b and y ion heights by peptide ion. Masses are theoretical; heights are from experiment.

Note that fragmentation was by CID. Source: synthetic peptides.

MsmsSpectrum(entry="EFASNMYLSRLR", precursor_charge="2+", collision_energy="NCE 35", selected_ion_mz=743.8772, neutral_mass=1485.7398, ions=[(277.118, 4, "b2"), (288.203, 6, "y2"), (348.155, 1, "b3"), (404.245, 2, "y6++"), (435.187, 2, "b4"), (444.304, 2, "y3"), (469.766, 6, "y7++"), (526.787, 5, "y8++"), (531.336, 7, "y4"), (549.230, 2, "b5"), (570.303, 9, "y9++"), (600.279, 1, "b10++"), (605.822, 11, "y10++"), (644.420, 10, "y5"), (679.356, 100, "y11++"), (680.271, 7, "b6"), (807.484, 7, "y6"), (843.334, 4, "b7"), (938.524, 4, "y7"), (956.418, 1, "b8"), (1043.450, 1, "b9"), (1052.567, 3, "y8"), (1139.599, 4, "y9"), (1199.551, 13, "b10"), (1210.636, 1, "y10"), (1312.635, 35, "b11"), (1357.704, 1, "y11")])

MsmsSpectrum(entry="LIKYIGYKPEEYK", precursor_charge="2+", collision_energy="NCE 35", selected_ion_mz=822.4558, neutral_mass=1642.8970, ions=[(310.176, 20, "y2"), (355.270, 6, "b3"), (397.208, 1, "y6++"), (426.255, 1, "b7++"), (439.219, 5, "y3"), (490.302, 4, "b8++"), (507.251, 3, "y8++"), (518.334, 43, "b4"), (563.793, 2, "y9++"), (568.261, 2, "y4"), (603.350, 8, "b10++"), (631.418, 35, "b5"), (645.324, 17, "y10++"), (665.314, 54, "y5"), (688.439, 8, "b6"), (709.372, 95, "y11++"), (749.403, 12, "b12++"), (765.914, 15, "y12++"), (793.409, 27, "y6"), (851.503, 21, "b7"), (956.472, 18, "y7"), (979.598, 25, "b8"), (1013.494, 100, "y8"), (1076.650, 1, "b9"), (1126.578, 59, "y9"), (1205.693, 8, "b10"), (1289.641, 47, "y10"), (1334.735, 30, "b11"), (1417.736, 7, "y11"), (1497.799, 7, "b12")])

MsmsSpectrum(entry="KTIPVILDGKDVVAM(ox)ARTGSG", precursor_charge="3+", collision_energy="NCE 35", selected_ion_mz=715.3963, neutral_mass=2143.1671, ions=[(230.150, 1, "b2"), (239.124, 1, "y5++"), (270.181, 1, "b5++"), (321.140, 1, "y4"), (343.234, 5, "b3"), (348.161, 1, "y7++"), (383.265, 1, "b7++"), (433.213, 1, "y9++"), (440.287, 2, "b4"), (469.289, 1, "b9++"), (477.242, 3, "y5"), (533.337, 2, "b10++"), (539.355, 5, "b5"), (540.261, 3, "y11++"), (548.279, 8, "y6"), (590.850, 7, "b11++"), (604.309, 3, "y12++"), (632.819, 15, "y13++"), (640.385, 65, "b12++"), (652.439, 6, "b6"), (689.919, 9, "b13++"), (690.333, 10, "y14++"), (695.314, 13, "y7"), (725.437, 1, "b14++"), (746.875, 4, "y15++"), (765.523, 6, "b7"), (766.351, 23, "y8"), (798.955, 2, "b15++"), (803.417, 6, "y16++"), (834.474, 1, "b16++"), (852.951, 3, "y17++"), (865.420, 14, "y9"), (880.550, 10, "b8"), (901.477, 100, "y18++"), (912.524, 6, "b17++"), (937.572, 5, "b9"), (958.019, 26, "y19++"), (963.048, 2, "b18++"), (964.488, 5, "y10"), (991.559, 2, "b19++"), (1008.543, 52, "y20++"), (1065.667, 2, "b10"), (1079.515, 6, "y11"), (1180.694, 1, "b11"), (1207.610, 1, "y12"), (1264.631, 2, "y13"), (1378.830, 1, "b13"), (1379.658, 1, "y14"), (1449.868, 1, "b14"), (1492.742, 1, "y15"), (1605.827, 1, "y16"), (1801.948, 1, "y18")])

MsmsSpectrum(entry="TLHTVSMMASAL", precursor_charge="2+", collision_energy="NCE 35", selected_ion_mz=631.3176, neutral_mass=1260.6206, ions=[(203.139, 12, "y2"), (215.139, 1, "b2"), (290.171, 12, "y3"), (320.177, 1, "b6++"), (352.198, 3, "b3"), (361.208, 12, "y4"), (451.217, 4, "b8++"), (453.246, 3, "b4"), (486.736, 9, "b9++"), (492.249, 22, "y5"), (530.252, 38, "b10++"), (552.314, 45, "b5"), (565.770, 100, "b11++"), (580.794, 1, "y11++"), (623.289, 31, "y6"), (639.346, 3, "b6"), (710.321, 13, "y7"), (770.387, 14, "b7"), (809.390, 1, "y8"), (901.427, 33, "b8"), (910.437, 22, "y9"), (972.464, 50, "b9"), (1047.496, 2, "y10"), (1059.496, 36, "b10"), (1130.533, 4, "b11")])

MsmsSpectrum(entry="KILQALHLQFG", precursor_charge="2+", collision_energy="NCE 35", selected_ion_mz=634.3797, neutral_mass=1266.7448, ions=[(223.108, 3, "y2"), (242.186, 8, "b2"), (277.687, 1, "b5++"), (301.158, 1, "y5++"), (334.229, 4, "b6++"), (351.166, 4, "y3"), (355.270, 3, "b3"), (357.700, 1, "y6++"), (402.758, 8, "b7++"), (459.300, 8, "b8++"), (464.250, 4, "y4"), (483.329, 2, "b4"), (523.329, 100, "b9++"), (554.366, 6, "b5"), (570.332, 1, "y10++"), (596.864, 76, "b10++"), (601.309, 18, "y5"), (667.450, 14, "b6"), (714.393, 8, "y6"), (785.430, 10, "y7"), (804.509, 25, "b7"), (913.489, 6, "y8"), (917.593, 30, "b8"), (1026.573, 17, "y9"), (1045.652, 9, "b9"), (1139.657, 9, "y10")])

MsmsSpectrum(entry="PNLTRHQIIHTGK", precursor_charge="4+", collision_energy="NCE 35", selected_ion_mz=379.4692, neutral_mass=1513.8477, ions=[(147.113, 9, "y1"), (148.085, 1, "y4+++"), (153.095, 2, "y3++"), (204.134, 3, "y2"), (212.103, 28, "b2"), (221.624, 8, "y4++"), (223.475, 2, "y6+++"), (240.470, 3, "b6+++"), (266.161, 3, "y7+++"), (278.166, 8, "y5++"), (283.156, 8, "b7+++"), (291.672, 12, "b5++"), (305.182, 33, "y3"), (311.847, 33, "y8+++"), (320.851, 14, "b8+++"), (325.187, 13, "b3"), (334.708, 8, "y6++"), (358.545, 19, "b9+++"), (360.201, 33, "b6++"), (363.881, 21, "y9+++"), (397.563, 29, "y10+++"), (398.737, 11, "y7++"), (404.232, 30, "b10+++"), (424.230, 56, "b7++"), (426.235, 8, "b4"), (435.258, 86, "y11+++"), (437.914, 15, "b11+++"), (442.241, 62, "y4"), (456.921, 45, "b12+++"), (467.267, 100, "y8++"), (473.272, 76, "y12+++"), (480.772, 76, "b8++"), (537.314, 29, "b9++"), (545.317, 4, "y9++"), (555.325, 18, "y5"), (582.336, 2, "b5"), (595.841, 19, "y10++"), (605.844, 5, "b10++"), (652.383, 4, "y11++"), (668.409, 4, "y6"), (709.405, 1, "y12++"), (719.395, 1, "b6"), (796.468, 2, "y7"), (847.453, 1, "b7"), (933.526, 1, "y8"), (960.537, 1, "b8"), (1073.621, 1, "b9")])

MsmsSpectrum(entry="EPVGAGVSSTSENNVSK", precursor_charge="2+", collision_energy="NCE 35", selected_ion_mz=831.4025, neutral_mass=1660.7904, ions=[(234.145, 1, "y2"), (326.171, 1, "b3"), (333.213, 2, "y3"), (383.193, 1, "b4"), (447.256, 4, "y4"), (454.230, 2, "b5"), (483.230, 1, "y9++"), (511.251, 2, "b6"), (526.746, 1, "y10++"), (561.299, 9, "y5"), (576.281, 1, "y11++"), (604.791, 2, "y12++"), (610.320, 9, "b7"), (640.310, 1, "y13++"), (668.821, 20, "y14++"), (690.342, 7, "y6"), (697.352, 3, "b8"), (718.355, 10, "y15++"), (766.881, 1, "y16++"), (777.374, 16, "y7"), (784.384, 2, "b9"), (878.421, 13, "y8"), (885.431, 2, "b10"), (965.453, 31, "y9"), (972.463, 1, "b11"), (1052.485, 100, "y10"), (1101.506, 1, "b12"), (1151.554, 11, "y11"), (1208.575, 44, "y12"), (1215.549, 1, "b13"), (1279.612, 3, "y13"), (1329.592, 1, "b14"), (1336.634, 9, "y14"), (1428.660, 3, "b15"), (1435.702, 1, "y15"), (1515.692, 1, "b16")])

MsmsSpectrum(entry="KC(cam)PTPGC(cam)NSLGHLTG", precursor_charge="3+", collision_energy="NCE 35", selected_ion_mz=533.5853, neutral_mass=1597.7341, ions=[(177.087, 5, "y2"), (214.119, 2, "y4++"), (244.120, 2, "b4++"), (289.133, 6, "b2"), (290.171, 4, "y3"), (299.171, 5, "y6++"), (321.157, 4, "b6++"), (342.687, 4, "y7++"), (386.186, 2, "b3"), (399.709, 8, "y8++"), (401.173, 35, "b7++"), (427.230, 9, "y4"), (458.194, 39, "b8++"), (479.724, 12, "y9++"), (484.251, 59, "y5"), (487.233, 47, "b4"), (501.710, 83, "b9++"), (556.761, 23, "y11++"), (558.252, 59, "b10++"), (584.286, 2, "b5"), (586.763, 5, "b11++"), (597.336, 30, "y6"), (607.285, 4, "y12++"), (641.308, 11, "b6"), (655.292, 19, "b12++"), (655.812, 19, "y13++"), (684.367, 19, "y7"), (711.834, 100, "b13++"), (735.827, 10, "y14++"), (762.358, 47, "b14++"), (798.410, 13, "y8"), (801.338, 8, "b7"), (915.381, 3, "b8"), (958.441, 1, "y9"), (1002.413, 2, "b9"), (1015.463, 1, "y10"), (1112.515, 1, "y11")])

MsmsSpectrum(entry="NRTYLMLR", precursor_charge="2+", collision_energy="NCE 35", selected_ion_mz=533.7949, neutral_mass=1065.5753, ions=[(175.119, 43, "y1"), (268.135, 1, "b4++"), (271.151, 40, "b2"), (288.203, 15, "y2"), (324.677, 2, "b5++"), (348.199, 1, "y5++"), (372.199, 5, "b3"), (390.197, 4, "b6++"), (398.723, 1, "y6++"), (419.243, 23, "y3"), (476.773, 16, "y7++"), (535.262, 1, "b4"), (648.346, 38, "b5"), (695.391, 46, "y5"), (779.387, 93, "b6"), (796.439, 100, "y6"), (892.471, 100, "b7")])

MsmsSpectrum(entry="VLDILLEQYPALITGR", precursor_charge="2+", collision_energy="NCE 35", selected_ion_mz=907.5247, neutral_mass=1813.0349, ions=[(328.187, 3, "b3"), (333.188, 15, "y3"), (441.271, 6, "b4"), (445.758, 1, "y8++"), (446.272, 15, "y4"), (509.788, 2, "y9++"), (554.355, 14, "b5"), (559.356, 6, "y5"), (574.309, 1, "y10++"), (630.393, 4, "y6"), (630.851, 4, "y11++"), (667.439, 15, "b6"), (687.393, 1, "y12++"), (727.446, 100, "y7"), (796.482, 20, "b7"), (801.448, 1, "y14++"), (890.509, 55, "y8"), (924.540, 21, "b8"), (1018.568, 39, "y9"), (1087.603, 64, "b9"), (1147.611, 46, "y10"), (1184.656, 2, "b10"), (1255.693, 4, "b11"), (1260.695, 28, "y11"), (1368.777, 16, "b12"), (1373.779, 10, "y12"), (1481.861, 24, "b13"), (1486.863, 1, "y13"), (1582.909, 5, "b14"), (1601.890, 1, "y14"), (1639.931, 1, "b15")])

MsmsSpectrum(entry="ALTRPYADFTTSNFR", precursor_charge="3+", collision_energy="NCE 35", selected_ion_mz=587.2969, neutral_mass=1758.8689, ions=[(175.119, 3, "y1"), (185.128, 5, "b2"), (262.135, 3, "y4++"), (270.169, 5, "b5++"), (286.176, 6, "b3"), (312.659, 9, "y5++"), (322.187, 11, "y2"), (351.700, 1, "b6++"), (363.182, 20, "y6++"), (387.219, 7, "b7++"), (436.230, 31, "y3"), (436.717, 23, "y7++"), (442.277, 10, "b4"), (444.732, 11, "b8++"), (494.230, 13, "y8++"), (518.267, 69, "b9++"), (523.262, 86, "y4"), (529.749, 11, "y9++"), (539.330, 15, "b5"), (568.790, 100, "b10++"), (619.314, 52, "b11++"), (624.310, 90, "y5"), (659.807, 8, "y11++"), (662.830, 25, "b12++"), (702.393, 12, "b6"), (719.852, 27, "b13++"), (725.358, 56, "y6"), (737.857, 11, "y12++"), (773.430, 16, "b7"), (788.381, 63, "y13++"), (793.386, 12, "b14++"), (844.923, 5, "y14++"), (872.426, 4, "y7"), (888.457, 21, "b8"), (987.453, 3, "y8"), (1035.526, 16, "b9"), (1058.490, 1, "y9"), (1136.573, 6, "b10"), (1221.553, 1, "y10"), (1237.621, 1, "b11")])

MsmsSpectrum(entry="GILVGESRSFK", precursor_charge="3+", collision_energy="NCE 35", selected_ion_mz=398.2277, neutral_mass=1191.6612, ions=[(147.113, 1, "y1"), (147.594, 1, "y2++"), (171.113, 8, "b2"), (191.110, 1, "y3++"), (269.161, 1, "y4++"), (284.197, 5, "b3"), (294.181, 1, "y2"), (312.677, 1, "y5++"), (377.198, 1, "y6++"), (381.213, 1, "y3"), (383.265, 4, "b4"), (405.709, 12, "y7++"), (440.287, 1, "b5"), (450.251, 1, "b9++"), (455.243, 17, "y8++"), (511.785, 100, "y9++"), (568.327, 1, "y10++"), (569.329, 1, "b6"), (624.346, 1, "y5"), (656.361, 1, "b7"), (753.389, 1, "y6"), (810.410, 1, "y7"), (909.479, 1, "y8")])

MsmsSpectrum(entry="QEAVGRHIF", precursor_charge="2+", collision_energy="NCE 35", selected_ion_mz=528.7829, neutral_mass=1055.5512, ions=[(166.086, 16, "y1"), (258.108, 9, "b2"), (279.170, 6, "y2"), (315.180, 1, "y5++"), (321.172, 1, "b6++"), (329.146, 6, "b3"), (389.701, 14, "b7++"), (400.232, 15, "y7++"), (416.229, 7, "y3"), (428.214, 12, "b4"), (446.243, 100, "b8++"), (464.754, 8, "y8++"), (485.235, 20, "b5"), (629.352, 19, "y5"), (641.337, 6, "b6"), (728.420, 12, "y6"), (778.395, 14, "b7"), (799.457, 15, "y7"), (891.480, 12, "b8")])

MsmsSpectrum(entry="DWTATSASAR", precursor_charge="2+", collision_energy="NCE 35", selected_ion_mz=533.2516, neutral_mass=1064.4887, ions=[(175.119, 17, "y1"), (246.132, 10, "y5++"), (246.156, 10, "y2"), (302.114, 50, "b2"), (333.188, 23, "y3"), (382.698, 3, "y8++"), (403.161, 27, "b3"), (404.225, 36, "y4"), (474.198, 24, "b4"), (475.738, 11, "y9++"), (491.257, 43, "y5"), (575.246, 21, "b5"), (592.305, 61, "y6"), (662.278, 14, "b6"), (663.342, 52, "y7"), (733.315, 9, "b7"), (764.390, 100, "y8"), (820.347, 9, "b8"), (891.384, 13, "b9")])